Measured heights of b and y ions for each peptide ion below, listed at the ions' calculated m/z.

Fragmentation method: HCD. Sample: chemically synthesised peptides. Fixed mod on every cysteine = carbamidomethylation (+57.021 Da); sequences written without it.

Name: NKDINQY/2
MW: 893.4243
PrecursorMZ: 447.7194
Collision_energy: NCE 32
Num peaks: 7
182.081 100 y1
243.145 32 b2
293.153 12 b5^2+
358.172 53 b3
471.256 48 b4
585.299 22 b5
713.358 9 b6

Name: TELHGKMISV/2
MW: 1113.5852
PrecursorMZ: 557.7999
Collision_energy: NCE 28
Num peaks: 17
118.086 38 y1
205.118 95 y2
231.098 86 b2
344.182 14 b3
386.213 52 y7^2+
399.202 13 b7^2+
442.755 91 y8^2+
455.744 46 b8^2+
481.241 37 b4
499.260 40 b9^2+
634.359 61 y6
666.357 25 b6
771.418 77 y7
797.397 36 b7
884.502 28 y8
910.482 100 b8
997.514 16 b9

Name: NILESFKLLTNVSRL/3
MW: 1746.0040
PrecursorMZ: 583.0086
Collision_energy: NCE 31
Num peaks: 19
132.102 5 y1
228.134 37 b2
288.203 2 y2
341.218 10 b3
375.235 10 y3
474.303 6 y4
522.332 8 y9^2+
588.346 16 y5
595.866 5 y10^2+
639.382 22 y11^2+
689.394 29 y6
703.904 37 y12^2+
760.446 100 y13^2+
802.478 28 y7
915.562 22 y8
945.540 2 b8
1043.657 5 y9
1190.726 2 y10
1277.758 2 y11

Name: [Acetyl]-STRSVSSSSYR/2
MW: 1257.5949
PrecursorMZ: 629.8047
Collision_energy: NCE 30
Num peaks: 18
175.119 100 y1
338.182 12 y2
387.199 35 b3
425.214 11 y3
474.231 10 b4
512.246 14 y4
514.760 7 y9^2+
565.283 16 y10^2+
573.299 22 b5
599.278 44 y5
660.331 16 b6
686.310 94 y6
747.363 18 b7
785.379 36 y7
834.395 22 b8
872.411 90 y8
921.427 55 b9
1084.491 34 b10

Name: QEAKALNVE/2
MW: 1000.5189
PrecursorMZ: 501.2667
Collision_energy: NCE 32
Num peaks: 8
148.060 100 y1
247.129 47 y2
258.108 12 b2
361.172 12 y3
641.362 14 b6
673.388 11 y6
744.425 25 y7
755.405 23 b7

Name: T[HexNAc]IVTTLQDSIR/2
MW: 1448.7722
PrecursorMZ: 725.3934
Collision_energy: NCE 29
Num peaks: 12
175.119 8 y1
288.203 2 y2
375.235 18 y3
467.254 2 y8^2+
490.262 9 y4
516.788 11 y9^2+
517.287 8 b3
618.321 25 y5
731.405 22 y6
832.452 36 y7
933.500 88 y8
1032.568 100 y9

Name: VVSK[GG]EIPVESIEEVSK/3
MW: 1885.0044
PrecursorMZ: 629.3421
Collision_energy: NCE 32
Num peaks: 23
147.113 10 y1
199.144 37 b2
234.145 27 y2
286.176 4 b3
333.213 18 y3
352.695 3 y6^2+
385.724 2 b6^2+
434.250 7 b7^2+
462.256 23 y4
558.793 30 y10^2+
591.298 50 y5
657.357 23 b5
704.383 21 y6
770.441 49 b6
791.415 77 y7
844.441 8 y14^2+
867.493 7 b7
920.457 100 y8
966.562 11 b8
1019.526 30 y9
1116.578 90 y10
1229.662 6 y11
1358.705 6 y12

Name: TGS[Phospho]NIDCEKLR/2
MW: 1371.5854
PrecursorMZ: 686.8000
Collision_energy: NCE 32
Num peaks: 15
159.076 6 b2
175.119 24 y1
288.203 14 y2
326.075 3 b3
410.703 3 y6^2+
416.298 17 y3
440.118 2 b4
467.245 4 y7^2+
524.266 16 y8^2+
545.341 8 y4
553.202 4 b5
705.371 43 y5
820.398 100 y6
933.482 25 y7
1047.525 19 y8

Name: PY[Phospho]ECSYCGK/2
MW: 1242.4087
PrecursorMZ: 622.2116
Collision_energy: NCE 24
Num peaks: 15
147.113 23 y1
204.134 80 y2
341.090 100 b2
364.165 73 y3
470.132 65 b3
527.228 25 y4
614.260 30 y5
630.163 38 b4
717.195 28 b5
774.291 49 y6
880.258 26 b6
903.333 100 y7
1040.289 35 b7
1097.310 17 b8
1146.363 67 y8

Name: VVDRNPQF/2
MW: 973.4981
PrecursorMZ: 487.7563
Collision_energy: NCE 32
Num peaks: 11
166.086 100 y1
199.144 38 b2
294.145 16 y2
391.198 13 y3
470.272 13 b4
584.315 73 b5
661.342 13 y5
681.368 9 b6
776.369 88 y6
809.426 19 b7
875.437 23 y7

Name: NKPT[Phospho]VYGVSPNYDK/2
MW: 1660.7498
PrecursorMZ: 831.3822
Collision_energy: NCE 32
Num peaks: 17
147.113 20 y1
243.145 44 b2
262.140 27 y2
425.203 21 y3
539.246 10 y4
619.284 7 b11^2+
636.299 82 y5
710.313 24 y12^2+
723.331 83 y6
774.361 16 y13^2+
822.399 26 y7
879.421 56 y8
939.434 10 b8
1026.466 7 b9
1042.484 100 y9
1141.552 35 y10
1419.619 29 y12

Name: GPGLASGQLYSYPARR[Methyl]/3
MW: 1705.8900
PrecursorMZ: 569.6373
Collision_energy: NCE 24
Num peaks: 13
155.081 6 b2
212.103 8 b3
325.187 10 b4
396.224 7 b5
483.256 1 b6
520.288 1 y8^2+
540.278 1 b7
584.317 1 y9^2+
612.828 13 y10^2+
656.344 45 y11^2+
691.862 100 y12^2+
748.404 11 y13^2+
776.915 43 y14^2+

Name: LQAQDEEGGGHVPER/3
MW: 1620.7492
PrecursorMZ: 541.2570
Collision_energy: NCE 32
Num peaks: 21
175.119 10 y1
242.150 53 b2
304.162 2 y2
313.187 8 b3
376.196 3 y7^2+
401.214 100 y3
404.707 13 y8^2+
469.228 11 y9^2+
500.283 16 y4
533.749 10 y10^2+
591.263 34 y11^2+
637.342 8 y5
655.292 15 y12^2+
690.811 80 y13^2+
694.363 3 y6
751.385 6 y7
754.840 4 y14^2+
808.406 31 y8
937.449 17 y9
1066.491 8 y10
1181.518 20 y11